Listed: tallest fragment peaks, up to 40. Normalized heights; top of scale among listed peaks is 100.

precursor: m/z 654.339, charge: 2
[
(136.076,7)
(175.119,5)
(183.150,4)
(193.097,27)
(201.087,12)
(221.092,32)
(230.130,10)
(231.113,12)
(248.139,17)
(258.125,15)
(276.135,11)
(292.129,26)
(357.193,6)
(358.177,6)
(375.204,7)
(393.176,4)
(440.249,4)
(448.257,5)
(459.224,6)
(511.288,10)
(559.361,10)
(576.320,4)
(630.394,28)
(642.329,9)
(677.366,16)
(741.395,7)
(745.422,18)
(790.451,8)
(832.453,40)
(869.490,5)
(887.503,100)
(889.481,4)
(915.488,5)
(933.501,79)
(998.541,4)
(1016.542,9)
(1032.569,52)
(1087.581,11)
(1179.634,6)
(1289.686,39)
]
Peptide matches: {"GYAEPLTQAMVK": 0.99}
Modified residues: none
Chemical formula: C58H94N14O18S
Calculated mass: 1306.6591 Da
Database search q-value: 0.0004
Neutral mass: 1306.663 Da
Residues whose order the peaks leave open: G1-Y2, A9-K12
Assignments: 448.257 -> y4, 576.320 -> y5, 677.366 -> y6, 790.451 -> y7, 887.503 -> y8, 1016.542 -> y9, 1087.581 -> y10, 221.092 -> b2, 292.129 -> b3, 869.490 -> y8-H2O, 998.541 -> y9-H2O, 193.097 -> a2, 440.249 -> int PLTQ, 511.288 -> int PLTQA, 642.329 -> int PLTQAM, 136.076 -> imm(Y)

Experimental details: The study's record names Spodoptera frugiperda and Trichoplusia ni. Experimental condition: strain: High Five; material: cells; extract: tryptic peptides, high pH reversed-phase prefractionated; method: MaxQuant Andromeda peak list, HCD FTMS. Proteins were digested with trypsin. Fragment m/z values are singly charged equivalents where a charge could be assigned, and as recorded otherwise.